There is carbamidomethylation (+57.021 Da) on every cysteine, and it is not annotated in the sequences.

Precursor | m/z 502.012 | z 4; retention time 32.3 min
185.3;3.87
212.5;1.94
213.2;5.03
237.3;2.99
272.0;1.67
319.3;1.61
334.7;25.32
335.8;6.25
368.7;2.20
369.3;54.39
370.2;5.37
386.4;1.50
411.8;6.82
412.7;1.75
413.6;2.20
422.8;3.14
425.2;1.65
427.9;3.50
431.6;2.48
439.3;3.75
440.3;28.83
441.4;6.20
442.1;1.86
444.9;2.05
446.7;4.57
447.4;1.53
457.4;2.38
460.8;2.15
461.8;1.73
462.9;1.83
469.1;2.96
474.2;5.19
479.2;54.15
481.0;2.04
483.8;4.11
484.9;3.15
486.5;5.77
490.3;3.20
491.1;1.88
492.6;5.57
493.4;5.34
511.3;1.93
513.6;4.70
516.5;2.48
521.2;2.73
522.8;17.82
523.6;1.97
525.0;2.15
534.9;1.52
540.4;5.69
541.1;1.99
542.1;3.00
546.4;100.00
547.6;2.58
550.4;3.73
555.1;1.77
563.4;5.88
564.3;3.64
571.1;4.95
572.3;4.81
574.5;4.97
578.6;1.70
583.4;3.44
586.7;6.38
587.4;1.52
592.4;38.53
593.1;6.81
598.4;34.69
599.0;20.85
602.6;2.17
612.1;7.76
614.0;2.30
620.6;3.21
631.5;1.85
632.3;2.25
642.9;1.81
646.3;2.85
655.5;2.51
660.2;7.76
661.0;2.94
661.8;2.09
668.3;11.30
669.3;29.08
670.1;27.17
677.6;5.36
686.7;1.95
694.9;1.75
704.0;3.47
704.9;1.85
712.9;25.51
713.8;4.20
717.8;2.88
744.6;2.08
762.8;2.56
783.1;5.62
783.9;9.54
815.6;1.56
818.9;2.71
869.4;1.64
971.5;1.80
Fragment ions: 369.3 is y(3) +PPR, 440.3 is y(4) +A, 668.3 is y(6) +PM, 334.7 is y(6)^2+, 598.4 is y(18)^3+, 213.2 is b(2) +IV, 592.4 is b(12)^2+, 669.3 is b(14)^2+ +PG, 783.9 is b(16)^2+ +PM, 370.2 is y(3) isotope, 441.4 is y(4) isotope
Match: IVAERPGTNSTGPGPMAPPR - firm
Share of listed intensity explained: 33% | Cleavages seen: 5 of 19 | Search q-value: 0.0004 | Protein: Transcription intermediary factor 1-beta (Trim28, Q62318) | Position in protein: 409-428 | Precursor neutral mass: 2004.019 Da

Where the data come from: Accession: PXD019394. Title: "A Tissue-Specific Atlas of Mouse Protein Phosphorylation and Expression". The sample comes from Mus musculus. Part of a tissue atlas of mouse protein expression and phosphorylation across nine tissues. These runs hold brain protein expression profiled by GeLC-MS, with 12 gel slices, and testis phosphoproteome profiled by SCX fractionation and IMAC enrichment, with 12 fractions each injected twice. Conditions of this sample: run type: fraction series; material: testis; extract: phosphopeptides, SCX-IMAC enrichment; fraction: 11. The digestion used trypsin. The peptide ions were fragmented by CID; the mass spectrometer was LTQ Orbitrap. Fragments were measured at unit resolution, so match them within 0.5 m/z.